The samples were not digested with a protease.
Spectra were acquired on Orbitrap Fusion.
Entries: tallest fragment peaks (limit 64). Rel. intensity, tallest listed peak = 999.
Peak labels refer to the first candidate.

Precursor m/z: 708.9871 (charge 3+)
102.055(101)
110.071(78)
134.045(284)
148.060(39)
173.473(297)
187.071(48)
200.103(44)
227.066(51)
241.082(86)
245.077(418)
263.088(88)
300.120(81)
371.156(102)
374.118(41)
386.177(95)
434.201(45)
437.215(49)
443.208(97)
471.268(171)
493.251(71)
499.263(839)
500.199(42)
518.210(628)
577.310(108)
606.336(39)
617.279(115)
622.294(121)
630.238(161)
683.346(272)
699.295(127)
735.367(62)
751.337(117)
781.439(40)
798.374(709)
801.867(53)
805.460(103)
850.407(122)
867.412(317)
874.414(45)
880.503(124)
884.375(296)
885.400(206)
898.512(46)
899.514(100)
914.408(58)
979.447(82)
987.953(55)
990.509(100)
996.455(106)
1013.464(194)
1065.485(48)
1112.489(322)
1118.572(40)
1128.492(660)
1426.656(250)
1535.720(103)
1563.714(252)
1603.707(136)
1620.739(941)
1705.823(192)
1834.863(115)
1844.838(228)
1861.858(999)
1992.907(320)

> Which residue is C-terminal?
Aspartate (D).

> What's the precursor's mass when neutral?
The neutral mass is 2123.939 Da, from (m/z − 1.00728) × 3.

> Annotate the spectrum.
134.05: y1 +D | 263.09: y2 +E | 699.30: y6 | 884.38: y8 +GQ | 1112.49: y10 +DL | 386.18: b3 +DRN | 499.26: b4 +L | 683.35: b6 +PS | 798.37: b7 +D | 885.40: b8 +S | 443.21: b8^2 | 1013.46: b9 +Q | 1128.49: b10 +D | 1426.66: b13 +LGQ | 1563.71: b14 +H | 1620.74: b15 +G | 867.41: b16^2 +L | 996.46: b18^2 +EE | 245.08: y2-H2O | 374.12: y3-H2O | 979.45: y9-H2O | 1992.91: y18-NH3 | 434.20: b8-H2O^2 | 1603.71: b15-NH3 | 801.87: b15-H2O^2 | 1844.84: b17-H2O | 471.27: a4 | 1535.72: a14 | 300.12: int PSD | 437.22: int HGLE | 630.24: int PSDSQD | 102.06: imm. E | 110.07: imm. H

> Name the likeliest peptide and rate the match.
DRNLPSDSQDLGQHGLEED
Confidence: near certain, 99%
Other contenders: none close

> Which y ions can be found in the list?
y1, y2, y6, y8 and y10.